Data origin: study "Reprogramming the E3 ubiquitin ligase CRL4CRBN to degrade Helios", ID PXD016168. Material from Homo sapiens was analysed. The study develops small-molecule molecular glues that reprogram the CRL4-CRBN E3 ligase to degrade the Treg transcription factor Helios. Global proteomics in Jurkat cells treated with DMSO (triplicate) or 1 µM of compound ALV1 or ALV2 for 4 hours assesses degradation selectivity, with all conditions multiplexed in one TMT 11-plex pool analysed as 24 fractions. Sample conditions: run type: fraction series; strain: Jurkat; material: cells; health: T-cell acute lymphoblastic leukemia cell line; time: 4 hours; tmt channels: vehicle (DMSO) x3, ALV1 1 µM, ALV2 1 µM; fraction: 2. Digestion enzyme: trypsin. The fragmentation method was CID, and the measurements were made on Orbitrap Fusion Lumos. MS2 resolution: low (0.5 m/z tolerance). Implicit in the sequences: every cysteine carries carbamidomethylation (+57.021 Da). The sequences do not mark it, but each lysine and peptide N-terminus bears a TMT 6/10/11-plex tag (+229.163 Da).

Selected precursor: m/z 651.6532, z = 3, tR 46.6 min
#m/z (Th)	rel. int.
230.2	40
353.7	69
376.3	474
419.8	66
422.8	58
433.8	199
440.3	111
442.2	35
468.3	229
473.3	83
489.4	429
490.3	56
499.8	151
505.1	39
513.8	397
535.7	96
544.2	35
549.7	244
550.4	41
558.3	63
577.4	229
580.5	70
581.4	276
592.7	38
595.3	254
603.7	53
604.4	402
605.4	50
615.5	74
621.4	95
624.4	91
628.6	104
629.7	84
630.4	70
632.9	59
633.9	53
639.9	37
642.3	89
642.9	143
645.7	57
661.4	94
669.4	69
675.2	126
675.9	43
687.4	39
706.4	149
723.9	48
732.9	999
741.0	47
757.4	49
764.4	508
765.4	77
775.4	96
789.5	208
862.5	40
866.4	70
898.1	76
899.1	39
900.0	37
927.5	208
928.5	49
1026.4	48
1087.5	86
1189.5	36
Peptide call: PIHECCYCDIK
Est. probability: 99%
Monoisotopic mass: 1951.9360 Da
Mass error: +0.9 ppm
Intensity explained: 65%
Bond coverage: 9 of 10
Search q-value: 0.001
Species: Homo sapiens
Observed mass: 1951.938 Da
Explained peaks:
m/z 732.9: b9++
m/z 764.4: y4+
m/z 376.3: y1+
m/z 489.4: y2+
m/z 604.4: y3+
m/z 513.8: b6++
m/z 595.3: b7++
m/z 577.4: b3+
m/z 789.5: b10++
m/z 927.5: y5+
m/z 433.8: b5++
m/z 706.4: b4+
m/z 675.2: b8++
m/z 440.3: b2+
m/z 535.7: y6-NH3++ or y6-H2O++
m/z 624.4: y7++
m/z 1087.5: y6+
m/z 765.4: y4+ isotope
m/z 866.4: b5+
m/z 353.7: b4++
m/z 490.3: y2+ isotope
m/z 605.4: y3+ isotope
m/z 757.4: y9++
m/z 928.5: y5+ isotope
m/z 1026.4: b6+
m/z 723.9: b9-H2O++
m/z 1189.5: b7+
m/z 544.2: y6++